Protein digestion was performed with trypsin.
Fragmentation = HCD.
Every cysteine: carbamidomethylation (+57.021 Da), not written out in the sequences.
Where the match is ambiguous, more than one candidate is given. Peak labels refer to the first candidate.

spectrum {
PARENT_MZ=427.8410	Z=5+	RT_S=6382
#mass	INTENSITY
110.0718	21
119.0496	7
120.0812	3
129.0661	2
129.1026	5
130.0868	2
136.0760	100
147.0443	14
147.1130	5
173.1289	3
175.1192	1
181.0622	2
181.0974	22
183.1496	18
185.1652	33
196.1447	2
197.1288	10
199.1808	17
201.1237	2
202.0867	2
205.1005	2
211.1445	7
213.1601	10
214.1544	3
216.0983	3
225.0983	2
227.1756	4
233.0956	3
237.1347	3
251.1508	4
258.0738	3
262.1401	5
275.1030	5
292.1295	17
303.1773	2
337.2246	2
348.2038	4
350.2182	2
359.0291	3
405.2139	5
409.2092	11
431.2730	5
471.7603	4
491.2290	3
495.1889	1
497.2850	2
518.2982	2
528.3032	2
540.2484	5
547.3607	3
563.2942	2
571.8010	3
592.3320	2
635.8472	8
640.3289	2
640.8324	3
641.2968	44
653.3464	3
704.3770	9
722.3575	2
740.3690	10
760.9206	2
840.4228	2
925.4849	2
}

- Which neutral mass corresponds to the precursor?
  2134.169 Da, i.e. (m/z − 1.00728) × 5.

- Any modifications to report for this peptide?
  None.

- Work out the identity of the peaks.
  147.1130 [y1], 431.2730 [y3], 471.7603 [y7++], 528.3032 [y8++], 592.3320 [y9++], 635.8472 [y10++], 704.3770 [y11++], 760.9206 [y12++], 292.1295 [b2], 405.2139 [b3], 518.2982 [b4], 129.1026 [y1-H2O], 130.0868 [y1-NH3], 925.4849 [y7-NH3], 275.1030 [b2-NH3], 348.2038 [internal-PLH], 563.2942 [internal-PLHSQ], 110.0718 [imm H], 136.0760 [imm Y]

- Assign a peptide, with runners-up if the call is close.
  YQILPLHSQIPREEQRK
ID confidence: 0.99
Also possible: none